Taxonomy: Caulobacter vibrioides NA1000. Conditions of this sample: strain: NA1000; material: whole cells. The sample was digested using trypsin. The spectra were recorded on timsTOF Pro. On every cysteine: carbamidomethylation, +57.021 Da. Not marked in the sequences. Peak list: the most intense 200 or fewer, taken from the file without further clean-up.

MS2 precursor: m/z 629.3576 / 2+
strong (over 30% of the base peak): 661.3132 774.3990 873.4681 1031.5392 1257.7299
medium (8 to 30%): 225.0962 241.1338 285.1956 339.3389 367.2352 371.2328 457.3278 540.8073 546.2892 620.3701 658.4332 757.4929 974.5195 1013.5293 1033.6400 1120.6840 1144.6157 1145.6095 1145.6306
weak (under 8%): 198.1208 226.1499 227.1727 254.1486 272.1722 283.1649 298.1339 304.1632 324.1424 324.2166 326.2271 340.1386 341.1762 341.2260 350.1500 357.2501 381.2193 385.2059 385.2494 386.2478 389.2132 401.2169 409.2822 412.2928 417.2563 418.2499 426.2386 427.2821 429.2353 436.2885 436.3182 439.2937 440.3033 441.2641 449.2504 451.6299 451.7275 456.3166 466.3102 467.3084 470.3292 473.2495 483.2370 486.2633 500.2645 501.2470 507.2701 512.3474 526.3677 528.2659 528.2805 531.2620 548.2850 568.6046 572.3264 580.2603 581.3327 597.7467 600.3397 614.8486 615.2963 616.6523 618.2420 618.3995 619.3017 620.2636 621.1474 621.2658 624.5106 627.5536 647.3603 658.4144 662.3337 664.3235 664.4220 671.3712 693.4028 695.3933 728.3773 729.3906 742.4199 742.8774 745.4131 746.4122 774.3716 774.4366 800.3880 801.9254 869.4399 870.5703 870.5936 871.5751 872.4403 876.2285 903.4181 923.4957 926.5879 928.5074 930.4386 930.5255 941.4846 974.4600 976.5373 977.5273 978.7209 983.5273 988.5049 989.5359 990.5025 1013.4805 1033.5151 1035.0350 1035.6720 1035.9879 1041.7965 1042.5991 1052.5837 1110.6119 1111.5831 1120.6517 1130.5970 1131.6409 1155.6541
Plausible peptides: {"ILGTVLDELER": "99%"}
Calculated monoisotopic mass: 1256.6976 Da; Intensity explained: 39%; Cleavages seen: 8 of 10; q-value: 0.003; From protein: 3-ketoacyl-CoA thiolase (CCNA_00075, A0A0H3C565); Organism: Caulobacter vibrioides; Peptide ends: one end was not made by the enzyme; Stretches of unproven order: E8-L9, E10-R11
Peak assignments:
1031.5392  y9
774.3990  y6
661.3132  y5
873.4681  y7
367.2352  b4-H2O
1013.5293  y9-H2O
1144.6157  y10
1145.6095  y10 isotope
974.5195  y8
546.2892  y4
466.3102  b5-H2O
357.2501  a4
507.2701  y9-H2O^2+
304.1632  y2
429.2353  int TVLD
528.2805  y4-H2O
385.2494  b4
227.1727  b2